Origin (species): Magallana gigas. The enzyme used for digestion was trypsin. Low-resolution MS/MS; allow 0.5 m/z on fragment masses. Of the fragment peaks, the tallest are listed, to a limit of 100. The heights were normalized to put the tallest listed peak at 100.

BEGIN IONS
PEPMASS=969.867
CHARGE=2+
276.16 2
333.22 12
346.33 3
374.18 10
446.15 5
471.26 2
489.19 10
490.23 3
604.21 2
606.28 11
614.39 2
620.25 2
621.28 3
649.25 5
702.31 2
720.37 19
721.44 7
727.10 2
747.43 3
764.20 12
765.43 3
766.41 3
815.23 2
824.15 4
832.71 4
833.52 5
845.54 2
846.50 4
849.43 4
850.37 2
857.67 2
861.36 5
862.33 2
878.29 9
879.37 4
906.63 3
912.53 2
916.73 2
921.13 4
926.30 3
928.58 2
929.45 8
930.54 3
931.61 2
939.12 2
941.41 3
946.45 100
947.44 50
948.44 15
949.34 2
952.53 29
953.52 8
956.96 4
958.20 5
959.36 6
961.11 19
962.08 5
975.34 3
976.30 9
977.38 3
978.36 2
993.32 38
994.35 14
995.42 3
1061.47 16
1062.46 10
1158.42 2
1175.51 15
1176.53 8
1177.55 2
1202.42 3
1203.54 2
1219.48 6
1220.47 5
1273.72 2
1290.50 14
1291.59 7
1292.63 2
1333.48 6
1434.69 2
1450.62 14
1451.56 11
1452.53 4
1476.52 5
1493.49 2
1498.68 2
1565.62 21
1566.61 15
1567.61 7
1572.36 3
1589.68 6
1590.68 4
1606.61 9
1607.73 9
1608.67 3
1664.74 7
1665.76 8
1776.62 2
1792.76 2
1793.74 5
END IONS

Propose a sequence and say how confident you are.
C[+57.0215]NVDC[+57.0215]DNDPENC[+57.0215]IGEK 99%

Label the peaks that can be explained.
- 276.16: y2
- 333.22: y3
- 446.15: y4
- 606.28: y5
- 720.37: y6
- 849.43: y7
- 946.45: y8
- 1061.47: y9
- 1175.51: y10
- 1290.50: y11
- 1450.62: y12
- 1565.62: y13
- 1664.74: y14
- 374.18: b3
- 489.19: b4
- 649.25: b5
- 764.20: b6
- 878.29: b7
- 993.32: b8
- 1219.48: b10
- 1333.48: b11
- 1493.49: b12
- 1606.61: b13
- 1792.76: b15
- 702.31: y6-H2O
- 929.45: y8-NH3
- 1158.42: y10-NH3
- 471.26: b4-H2O
- 861.36: b7-NH3
- 975.34: b8-H2O
- 976.30: b8-NH3
- 1202.42: b10-NH3
- 1476.52: b12-NH3
- 621.28: a5
- 961.11: precursor-H2O++
- 490.23: b4 isotope
- 721.44: y6 isotope
- 862.33: b7-NH3 isotope
- 879.37: b7 isotope
- 930.54: y8-NH3 isotope
- 947.44: y8 isotope
- 977.38: b8-NH3 isotope
- 994.35: b8 isotope
- 1062.46: y9 isotope
- 1176.53: y10 isotope
- 1203.54: b10-NH3 isotope
- 1220.47: b10 isotope
- 1291.59: y11 isotope
- 1451.56: y12 isotope
- 1566.61: y13 isotope
- 1607.73: b13 isotope
- 1665.76: y14 isotope